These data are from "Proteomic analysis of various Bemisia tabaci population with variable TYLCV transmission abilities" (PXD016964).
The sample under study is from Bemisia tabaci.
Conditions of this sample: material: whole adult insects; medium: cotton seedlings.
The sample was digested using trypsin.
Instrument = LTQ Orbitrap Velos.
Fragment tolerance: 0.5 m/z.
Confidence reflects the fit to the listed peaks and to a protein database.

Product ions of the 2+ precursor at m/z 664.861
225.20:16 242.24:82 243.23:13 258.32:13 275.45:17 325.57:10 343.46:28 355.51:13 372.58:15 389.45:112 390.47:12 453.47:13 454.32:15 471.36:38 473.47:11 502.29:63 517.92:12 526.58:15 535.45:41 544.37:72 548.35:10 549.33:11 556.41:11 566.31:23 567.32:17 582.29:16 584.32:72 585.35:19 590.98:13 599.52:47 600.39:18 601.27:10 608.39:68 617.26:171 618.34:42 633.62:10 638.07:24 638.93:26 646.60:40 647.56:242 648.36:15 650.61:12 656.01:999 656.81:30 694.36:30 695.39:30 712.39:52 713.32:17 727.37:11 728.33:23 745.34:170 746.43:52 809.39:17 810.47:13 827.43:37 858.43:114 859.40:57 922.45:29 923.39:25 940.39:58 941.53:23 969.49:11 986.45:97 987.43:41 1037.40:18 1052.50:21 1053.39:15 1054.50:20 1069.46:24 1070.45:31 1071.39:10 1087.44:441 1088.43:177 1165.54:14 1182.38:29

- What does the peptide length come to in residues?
  11 residues long.

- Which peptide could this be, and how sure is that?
  IQTQLQDLNQK (high)

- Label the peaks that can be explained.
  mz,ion
502.29,y4
617.26,y5
745.34,y6
858.43,y7
986.45,y8
1087.44,y9
544.37,y9^2
608.39,y10^2
242.24,b2
471.36,b4
584.32,b5
712.39,b6
827.43,b7
940.39,b8
728.33,y6-NH3
1069.46,y9-H2O
1070.45,y9-NH3
566.31,b5-H2O
694.36,b6-H2O
695.39,b6-NH3
922.45,b8-H2O
656.01,p-H2O^2
585.35,b5 M+1
618.34,y5 M+1
713.32,b6 M+1
746.43,y6 M+1
859.40,y7 M+1
941.53,b8 M+1
987.43,y8 M+1
1071.39,y9-NH3 M+1
1088.43,y9 M+1

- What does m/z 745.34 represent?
  The ion observed at m/z 745.34 is y6. It represents the last 6 residues (QDLNQK), charge 1+.

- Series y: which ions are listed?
  y4, y5, y6, y7, y8, y9 and y10.

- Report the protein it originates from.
  SH3 domain-containing protein (BEMITA_LOCUS3371, A0A9P0CBB6), residues 1233 to 1243.